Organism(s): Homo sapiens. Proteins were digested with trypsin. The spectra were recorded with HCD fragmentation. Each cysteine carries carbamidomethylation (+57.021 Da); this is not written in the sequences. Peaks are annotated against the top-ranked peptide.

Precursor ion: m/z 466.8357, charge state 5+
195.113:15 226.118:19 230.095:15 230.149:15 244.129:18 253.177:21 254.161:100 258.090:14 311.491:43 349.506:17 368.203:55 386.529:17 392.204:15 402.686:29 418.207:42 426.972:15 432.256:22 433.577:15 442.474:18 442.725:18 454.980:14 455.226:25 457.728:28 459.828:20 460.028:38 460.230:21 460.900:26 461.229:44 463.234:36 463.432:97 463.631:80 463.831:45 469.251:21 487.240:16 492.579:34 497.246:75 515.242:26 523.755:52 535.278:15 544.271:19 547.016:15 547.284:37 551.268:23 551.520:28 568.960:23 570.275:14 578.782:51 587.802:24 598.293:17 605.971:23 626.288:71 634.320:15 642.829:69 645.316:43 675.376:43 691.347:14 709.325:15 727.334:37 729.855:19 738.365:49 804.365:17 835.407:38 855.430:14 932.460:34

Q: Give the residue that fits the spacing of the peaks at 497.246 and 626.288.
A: gap=129.042; residue=glutamate (E); residue mass=129.043

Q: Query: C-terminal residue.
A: K, that is, lysine.

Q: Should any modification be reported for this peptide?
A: None to report.

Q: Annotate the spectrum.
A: 432.256 is y3, 547.284 is y4, 675.376 is y5, 835.407 is y6, 418.207 is y6²⁺, 932.460 is y7, 311.491 is y7³⁺, 523.755 is y8²⁺, 349.506 is y8³⁺, 587.802 is y9²⁺, 392.204 is y9³⁺, 645.316 is y10²⁺, 738.365 is y12²⁺, 492.579 is y12³⁺, 535.278 is y13³⁺, 568.960 is y14³⁺, 254.161 is b2, 368.203 is b3, 497.246 is b4, 626.288 is b5, 727.334 is b6, 855.430 is b7, 578.782 is b10²⁺, 642.829 is b11²⁺, 457.728 is y7-H2O²⁺, 515.242 is y8-NH3²⁺, 729.855 is y12-NH3²⁺, 709.325 is b6-H2O, 634.320 is b11-NH3²⁺, 469.251 is a4, 598.293 is a5, 463.234 is parent-H2O⁵⁺, 463.432 is parent-NH3⁵⁺, 230.095 is int. PC-CO, 230.149 is int. TK, 244.129 is int. DK, 258.090 is int. PC, 455.226 is int. DKNP, 463.631 is parent-NH3⁵⁺ 13C, 463.831 is parent-NH3⁵⁺ 13C2

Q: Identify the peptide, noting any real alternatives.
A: RPNEETKSVDKNPCKDREK
Confidence in the match: very high

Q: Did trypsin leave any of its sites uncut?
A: It contains 4, located after K7, K11, K15 and R17.

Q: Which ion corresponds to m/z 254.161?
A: That peak, m/z 254.161, is b2: the first 2 residues (RP), charge 1+.

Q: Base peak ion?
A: At m/z 254.161: b2, corresponding to the first 2 residues (RP), charge 1+.

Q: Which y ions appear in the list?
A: y3, y4, y5, y6, y7, y8, y9, y10, y12, y13 and y14.